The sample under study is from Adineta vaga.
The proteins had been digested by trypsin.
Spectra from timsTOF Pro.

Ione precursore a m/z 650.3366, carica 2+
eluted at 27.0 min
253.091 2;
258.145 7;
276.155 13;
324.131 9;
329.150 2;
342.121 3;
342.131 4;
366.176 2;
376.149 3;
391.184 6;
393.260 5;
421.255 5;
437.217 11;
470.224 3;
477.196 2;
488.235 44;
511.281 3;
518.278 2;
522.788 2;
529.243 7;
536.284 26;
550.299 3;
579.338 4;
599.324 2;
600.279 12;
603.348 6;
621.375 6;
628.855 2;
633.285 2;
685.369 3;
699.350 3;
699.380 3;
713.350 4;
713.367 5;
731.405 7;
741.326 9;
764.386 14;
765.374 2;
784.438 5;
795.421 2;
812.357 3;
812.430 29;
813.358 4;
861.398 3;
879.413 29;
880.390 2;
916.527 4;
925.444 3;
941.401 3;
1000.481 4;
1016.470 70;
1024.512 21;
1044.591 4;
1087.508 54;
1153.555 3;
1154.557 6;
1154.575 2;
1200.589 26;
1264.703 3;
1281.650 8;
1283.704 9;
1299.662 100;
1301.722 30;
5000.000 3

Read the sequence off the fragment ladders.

The precursor at m/z 650.3366, charge 2+, has a neutral mass of 1298.659 Da.

Here is the y series, read from the C-terminus and starting from water plus a proton (19.018):
y2 276.155: +257.137 = a gap, perhaps E + K, or R + T
y3 391.184: +115.029 = D
y4 488.235: +97.051 = P
y6 764.386: +276.151 = a gap, perhaps L/I + Y
y7 879.413: +115.027 = D
y8 1016.470: +137.057 = H
y9 1087.508: +71.038 = A
y10 1200.589: +113.081 = L/I
From the final y ion to the full peptide (MH+): 99.08 = V

b series | from N-terminus | start H+ (1.007):
b(n) 421.255: +420.248 = a gap, not read here
b(n) 536.284: +115.029 = D
b(n) 812.430: +276.146 = a gap, perhaps L/I + Y
b(n) 1024.512: +212.082 = a gap, perhaps D + P
b(n) 1153.555: +129.043 = E
The gap from the last b ion to the whole peptide (MH+, less water) is 128.10, which corresponds to K

Reading, N- to C-terminus: VLAHD[276.146]PDEK (unresolved stretches are given as masses). I and L are not distinguished.

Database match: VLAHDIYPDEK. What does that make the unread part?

IY accounts for the 276.146 gap (calc. 276.147).
The peptide's calculated mass is 1298.651 Da.

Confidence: almost certain
What each peak is: 253.091 -> internal HD; 258.145 -> y2-H2O; 276.155 -> y2; 324.131 -> internal AHD; 342.131 -> internal PDE; 366.176 -> internal HDI; 376.149 -> internal YPD; 391.184 -> y3; 393.260 -> a4; 421.255 -> b4; 437.217 -> internal LAHD; 470.224 -> y4-H2O; 488.235 -> y4; 518.278 -> b5-H2O; 529.243 -> internal HDIY; 536.284 -> b5; 633.285 -> y5-H2O; 764.386 -> y6; 784.438 -> a7; 812.430 -> b7; 861.398 -> y7-H2O; 879.413 -> y7; 1016.470 -> y8; 1024.512 -> b9; 1087.508 -> y9; 1153.555 -> b10; 1200.589 -> y10; 1299.662 -> p